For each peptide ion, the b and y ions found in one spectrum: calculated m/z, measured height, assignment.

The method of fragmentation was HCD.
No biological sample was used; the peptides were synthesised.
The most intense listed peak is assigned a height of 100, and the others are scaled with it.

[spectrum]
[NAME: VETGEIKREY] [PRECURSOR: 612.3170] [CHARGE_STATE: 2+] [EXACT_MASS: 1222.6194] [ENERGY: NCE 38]
mz	norm. int.	Annotation
182.081	9	y1
229.118	48	b2
330.166	3	b3
354.706	7	y5^2
419.227	2	y6^2
447.738	16	y7^2
467.225	19	y3
498.261	29	y8^2
516.230	1	b5
521.780	2	b9^2
562.783	9	y9^2
595.320	36	y4
708.404	40	y5
837.446	16	y6
894.468	56	y7
995.516	100	y8
1124.558	24	y9

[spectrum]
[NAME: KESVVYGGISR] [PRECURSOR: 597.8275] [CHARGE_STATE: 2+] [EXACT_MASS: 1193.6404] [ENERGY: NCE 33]
mz	norm. int.	Annotation
175.119	7	y1
258.145	16	b2
262.151	2	y2
345.177	5	b3
432.257	4	y4
444.245	8	b4
489.278	28	y5
543.314	7	b5
652.341	64	y6
706.377	3	b6
751.410	65	y7
850.478	20	y8
937.510	100	y9
1066.553	62	y10

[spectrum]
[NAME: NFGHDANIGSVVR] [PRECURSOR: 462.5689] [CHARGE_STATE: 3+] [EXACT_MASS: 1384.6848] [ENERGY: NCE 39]
mz	norm. int.	Annotation
175.119	39	y1
187.132	1	y3^2
262.119	3	b2
274.187	22	y2
286.117	1	b5^2
373.256	17	y3
456.199	5	b4
460.288	35	y4
517.309	100	y5
534.283	1	y10^2
571.226	7	b5
630.393	9	y6
642.263	11	b6
744.436	3	y7
756.306	12	b7
815.473	4	y8
930.500	5	y9

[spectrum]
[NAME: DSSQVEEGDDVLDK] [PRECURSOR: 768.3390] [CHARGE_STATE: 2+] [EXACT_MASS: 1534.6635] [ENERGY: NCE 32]
mz	norm. int.	Annotation
147.113	11	y1
203.066	39	b2
262.140	28	y2
290.098	5	b3
375.224	40	y3
418.157	31	b4
474.292	21	y4
517.225	17	b5
589.319	19	y5
646.268	4	b6
704.346	8	y6
761.368	57	y7
890.410	48	y8
1019.453	100	y9
1118.521	66	y10
1246.580	4	y11
1333.612	3	y12

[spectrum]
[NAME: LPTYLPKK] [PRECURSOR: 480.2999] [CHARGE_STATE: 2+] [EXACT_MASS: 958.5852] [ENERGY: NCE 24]
mz	norm. int.	Annotation
147.113	6	y1
211.144	9	b2
312.192	3	b3
372.261	8	y3
375.231	6	y6^2
423.758	100	y7^2
475.255	4	b4
485.345	5	y4
588.339	4	b5
648.408	8	y5
749.456	27	y6
813.487	3	b7
846.508	17	y7

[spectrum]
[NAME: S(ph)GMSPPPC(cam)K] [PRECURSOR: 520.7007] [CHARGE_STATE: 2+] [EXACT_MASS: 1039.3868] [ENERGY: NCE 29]
mz	norm. int.	Annotation
147.113	7	y1
225.027	11	b2
299.655	7	y5^2
307.143	4	y2
343.171	8	y6^2
356.068	28	b3
404.196	16	y3
443.100	5	b4
501.249	55	y4
598.302	89	y5
685.334	100	y6
873.396	2	y8

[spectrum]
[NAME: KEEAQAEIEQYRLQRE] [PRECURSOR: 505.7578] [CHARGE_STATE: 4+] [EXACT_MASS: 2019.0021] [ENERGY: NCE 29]
mz	norm. int.	Annotation
148.060	39	y1
258.145	3	b2
293.645	8	b5^2
329.164	4	b6^2
351.206	2	y5^2
387.187	7	b3
393.685	2	b7^2
412.223	6	y9^3
432.738	11	y6^2
458.225	18	b4
496.767	29	y7^2
545.304	2	y4
561.289	73	y8^2
586.283	21	b5
588.295	8	y14^3
617.831	100	y9^2
657.320	16	b6
682.352	50	y10^2
717.870	55	y11^2
786.363	9	b7

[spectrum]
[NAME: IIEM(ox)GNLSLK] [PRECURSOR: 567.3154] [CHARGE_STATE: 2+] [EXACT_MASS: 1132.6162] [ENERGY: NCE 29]
mz	norm. int.	Annotation
147.113	8	y1
227.175	35	b2
260.197	4	y2
347.229	13	y3
356.218	6	b3
389.710	2	y7^2
454.231	8	y8^2
460.313	5	y4
503.253	2	b4
510.773	12	y9^2
574.356	2	y5
631.377	27	y6
674.318	2	b6
778.413	29	y7
907.455	100	y8
1020.539	17	y9

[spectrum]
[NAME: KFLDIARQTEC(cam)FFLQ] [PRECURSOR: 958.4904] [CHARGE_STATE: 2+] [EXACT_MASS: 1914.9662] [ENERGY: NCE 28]
mz	norm. int.	Annotation
147.076	24	y1
260.160	27	y2
276.171	4	b2
389.255	2	b3
407.229	7	y3
504.282	11	b4
554.297	4	y4
617.366	4	b5
681.845	13	b11^2
688.403	2	b6
714.328	2	y5
755.380	40	b12^2
820.909	4	y13^2
828.914	100	b13^2
844.504	2	b7
885.456	89	b14^2
972.562	4	b8
1073.610	4	b9
1202.653	7	b10
1299.615	4	y10
1412.699	2	y11

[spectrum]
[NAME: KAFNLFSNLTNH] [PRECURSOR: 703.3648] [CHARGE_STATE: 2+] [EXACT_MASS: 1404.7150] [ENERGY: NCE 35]
mz	norm. int.	Annotation
156.077	100	y1
200.139	17	b2
270.120	46	y2
347.208	18	b3
371.167	28	y3
461.251	5	b4
484.251	11	y4
530.265	2	y9^2
568.809	1	b10^2
574.335	13	b5
598.294	8	y5
685.326	25	y6
721.403	8	b6
808.435	4	b7
832.395	25	y7
922.478	8	b8
945.479	10	y8
1035.562	5	b9
1059.522	8	y9
1136.610	4	b10
1206.590	7	y10
1250.653	4	b11
1277.627	4	y11

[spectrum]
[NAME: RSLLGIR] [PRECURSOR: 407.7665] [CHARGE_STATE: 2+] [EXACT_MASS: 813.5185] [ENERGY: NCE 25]
mz	norm. int.	Annotation
175.119	100	y1
244.140	3	b2
264.169	1	b5^2
345.224	8	y3
357.224	7	b3
458.309	12	y4
470.309	24	b4
527.330	58	b5
571.393	18	y5
640.414	83	b6
658.425	61	y6

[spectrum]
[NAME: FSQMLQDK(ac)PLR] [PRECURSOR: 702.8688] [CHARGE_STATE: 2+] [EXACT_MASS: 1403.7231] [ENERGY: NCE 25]
mz	norm. int.	Annotation
175.119	14	y1
235.108	8	b2
363.166	38	b3
385.256	64	y3
494.207	19	b4
555.361	28	y4
585.819	29	y9^2
607.291	15	b5
629.335	16	y10^2
670.388	45	y5
735.349	4	b6
798.447	100	y6
911.531	81	y7
1020.482	13	b8
1042.571	63	y8
1170.630	5	y9
1230.619	4	b10
1257.662	4	y10

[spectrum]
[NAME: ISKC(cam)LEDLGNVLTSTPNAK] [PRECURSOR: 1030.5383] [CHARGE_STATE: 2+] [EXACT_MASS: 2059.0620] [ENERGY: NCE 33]
mz	norm. int.	Annotation
147.113	7	y1
201.123	2	b2
218.150	11	y2
329.218	7	b3
332.193	6	y3
429.246	100	y4
489.249	30	b4
530.293	18	y5
602.333	11	b5
617.325	21	y6
718.373	30	y7
731.376	8	b6
831.457	25	y8
846.403	12	b7
930.525	7	y9
959.487	8	b8
1044.568	8	y10
1101.590	34	y11
1214.674	11	y12
1329.701	11	y13
1458.743	6	y14